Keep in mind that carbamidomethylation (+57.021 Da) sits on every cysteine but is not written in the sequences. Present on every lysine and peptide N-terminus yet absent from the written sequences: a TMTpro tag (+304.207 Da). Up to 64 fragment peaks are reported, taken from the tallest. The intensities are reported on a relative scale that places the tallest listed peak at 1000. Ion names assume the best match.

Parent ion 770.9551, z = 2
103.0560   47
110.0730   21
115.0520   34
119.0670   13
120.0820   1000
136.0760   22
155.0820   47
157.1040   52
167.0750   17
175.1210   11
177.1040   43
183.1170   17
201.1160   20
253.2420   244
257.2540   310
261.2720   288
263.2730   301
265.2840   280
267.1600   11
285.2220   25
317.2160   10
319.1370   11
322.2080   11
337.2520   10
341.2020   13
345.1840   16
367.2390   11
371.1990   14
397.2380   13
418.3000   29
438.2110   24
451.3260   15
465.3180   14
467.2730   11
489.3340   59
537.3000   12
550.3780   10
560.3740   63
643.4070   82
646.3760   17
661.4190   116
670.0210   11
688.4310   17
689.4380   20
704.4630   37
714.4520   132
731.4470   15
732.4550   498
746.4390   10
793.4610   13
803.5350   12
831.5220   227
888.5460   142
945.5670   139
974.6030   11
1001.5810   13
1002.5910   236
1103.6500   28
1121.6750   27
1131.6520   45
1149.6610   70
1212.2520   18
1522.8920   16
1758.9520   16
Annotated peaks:
418.3000,b1 +L
489.3340,b2 +A
560.3740,b3 +A
661.4190,b4 +T
732.4550,b5 +A
831.5220,b6 +V
888.5460,b7 +G
945.5670,b8 +G
1002.5910,b9 +G
1149.6610,b10 +F
643.4070,b4-H2O
714.4520,b5-H2O
1131.6520,b10-H2O
704.4630,a5
803.5350,a6
319.1370,int GGGF
120.0820,Imm-F
Possible identities:
#1 LAATAVGGGFFLL (99%)
Modified residues: only the fixed ones | Chemical formula: C68[13C]7H118N14[15N]2O18 | Calculated monoisotopic mass: 1539.8986 Da | Matched intensity: 57% | Bond coverage: 10 of 12 | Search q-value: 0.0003 | Measured neutral mass: 1539.896 Da

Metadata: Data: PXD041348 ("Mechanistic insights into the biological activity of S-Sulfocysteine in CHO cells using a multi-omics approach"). Derived from Cricetulus griseus. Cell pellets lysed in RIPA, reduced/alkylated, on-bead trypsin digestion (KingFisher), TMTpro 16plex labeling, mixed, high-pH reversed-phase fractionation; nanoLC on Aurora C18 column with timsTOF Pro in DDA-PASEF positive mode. Sample details: run type: fraction series; strain: CHO-K1 GS; material: cells; extract: tryptic peptides, high pH reversed-phase fraction; fraction: fraction 1. Proteins were proteolysed with trypsin. Run on timsTOF Pro.